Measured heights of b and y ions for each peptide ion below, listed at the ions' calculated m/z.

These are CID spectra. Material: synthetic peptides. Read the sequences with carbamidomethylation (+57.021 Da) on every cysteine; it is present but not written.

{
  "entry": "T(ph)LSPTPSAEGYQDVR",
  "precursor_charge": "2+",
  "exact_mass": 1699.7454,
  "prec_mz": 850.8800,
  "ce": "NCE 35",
  "mzs": [1427.573,1319.623,1184.487,1121.522,964.402,937.437,866.400,835.360,764.323,760.373,737.358,703.831,680.336,660.315,611.789,580.238,561.265,517.273,389.214,382.137,295.105,274.187],
  "intensities": [2,39,1,38,2,4,11,3,1,2,14,71,5,100,2,4,13,6,3,11,8,10],
  "assignment": ["b13+","y12+","b11+","y10+","b9+","y8+","y7+","b8+","b7+","y14++","y6+","y13++","y5+","y12++","y11++","b5+","y10++","y4+","y3+","b3+","b2+","y2+"]
}

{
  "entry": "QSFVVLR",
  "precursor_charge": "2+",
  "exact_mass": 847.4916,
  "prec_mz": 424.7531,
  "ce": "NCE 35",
  "mzs": [720.440,674.387,633.408,561.303,486.340,462.235,387.271,363.166,360.724,317.208,288.203,243.674,216.098,175.119],
  "intensities": [3,2,14,2,16,2,100,3,2,6,69,2,5,11],
  "assignment": ["y6+","b6+","y5+","b5+","y4+","b4+","y3+","b3+","y6++","y5++","y2+","y4++","b2+","y1+"]
}

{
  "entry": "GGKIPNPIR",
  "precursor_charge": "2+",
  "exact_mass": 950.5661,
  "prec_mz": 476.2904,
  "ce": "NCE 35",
  "mzs": [777.462,709.436,596.352,567.325,499.299,453.282,419.269,385.256,356.229,355.221,243.145],
  "intensities": [1,15,100,1,1,1,3,2,53,2,11],
  "assignment": ["b8+","y6+","y5+","b6+","y4+","b5+","y7++","y3+","b4+","y6++","b3+"]
}

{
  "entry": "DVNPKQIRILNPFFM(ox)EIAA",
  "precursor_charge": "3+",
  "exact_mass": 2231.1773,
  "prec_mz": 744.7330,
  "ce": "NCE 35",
  "mzs": [1072.072,1036.553,980.011,941.444,915.490,841.972,768.438,682.352,646.378,589.356],
  "intensities": [2,90,100,5,15,22,12,44,12,7],
  "assignment": ["b18++","b17++","b16++","y8+","b15++","b14++","b13++","b6+","b11++","b10++"]
}

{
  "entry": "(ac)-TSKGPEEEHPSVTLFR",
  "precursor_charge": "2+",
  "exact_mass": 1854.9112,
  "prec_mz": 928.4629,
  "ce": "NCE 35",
  "mzs": [1681.807,1534.738,1497.733,1440.712,1421.654,1343.659,1320.607,1221.538,1214.616,1134.506,1085.574,1037.453,956.531,900.395,856.934,841.407,819.472,813.418,771.352,749.370,722.420,720.859,672.333,660.807,642.309,635.388,607.812,536.319,435.271,416.214,322.187],
  "intensities": [3,2,25,19,1,2,6,1,14,2,23,37,42,4,25,1,100,24,2,60,7,9,1,2,2,4,2,13,3,3,2],
  "assignment": ["b15+","b14+","y13+","y12+","b13+","y11+","b12+","b11+","y10+","b10+","y9+","b9+","y8+","b8+","y15++","b15++","y7+","y14++","b7+","y13++","y6+","y12++","y11++","b12++","b6+","y5+","y10++","y4+","y3+","b4+","y2+"]
}

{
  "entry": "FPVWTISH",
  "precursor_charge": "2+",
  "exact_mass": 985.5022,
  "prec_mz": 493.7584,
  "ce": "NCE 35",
  "mzs": [839.441,831.440,744.408,742.388,643.320,631.324,530.276,457.241,420.224,371.698,356.193,344.197,245.128,243.109,156.077],
  "intensities": [9,8,5,48,55,3,9,28,100,6,6,14,20,8,14],
  "assignment": ["y7+","b7+","b6+","y6+","y5+","b5+","b4+","y4+","y7++","y6++","y3+","b3+","b2+","y2+","y1+"]
}

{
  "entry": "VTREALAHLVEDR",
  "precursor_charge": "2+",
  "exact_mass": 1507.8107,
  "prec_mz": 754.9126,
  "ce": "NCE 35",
  "mzs": [1334.706,1219.679,1152.601,1090.637,1023.558,991.568,952.521,878.484,839.437,768.400,741.425,705.378,670.388,667.857,654.855,631.341,610.343,576.804,557.304,545.822,518.257,512.283,496.288,486.267,476.764,439.746,420.222,419.188,384.704,371.216,357.224,290.146],
  "intensities": [100,47,22,15,21,13,15,17,20,17,21,6,11,17,8,14,12,4,4,10,6,5,17,10,1,18,3,4,3,2,14,29],
  "assignment": ["b12+","b11+","y10+","b10+","y9+","b9+","y8+","b8+","y7+","y6+","b7+","y12++","b6+","b12++","y11++","y5+","b11++","y10++","b5+","b10++","y4+","y9++","b9++","b4+","y8++","b8++","y7++","y3+","y6++","b7++","b3+","y2+"]
}

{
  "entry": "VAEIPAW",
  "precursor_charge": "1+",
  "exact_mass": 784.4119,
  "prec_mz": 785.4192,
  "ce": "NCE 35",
  "mzs": [615.314,581.329,510.292,486.271,413.239,373.187,300.155,276.134],
  "intensities": [2,18,4,3,9,100,3,3],
  "assignment": ["y5+","b6+","b5+","y4+","b4+","y3+","b3+","y2+"]
}

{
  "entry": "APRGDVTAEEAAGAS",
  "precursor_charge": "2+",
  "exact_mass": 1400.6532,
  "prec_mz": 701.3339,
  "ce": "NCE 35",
  "mzs": [1225.581,1168.559,1097.522,1026.485,897.442,806.353,768.400,648.813,634.268,613.294,596.315,584.783,549.265,513.746,505.225,497.247,382.220,376.183,305.146],
  "intensities": [2,8,11,8,7,1,4,100,8,59,5,18,19,5,3,2,1,2,2],
  "assignment": ["b13+","b12+","b11+","b10+","b9+","y9+","b8+","b14++","y7+","b13++","b6+","b12++","b11++","b10++","y6+","b5+","b4+","y5+","y4+"]
}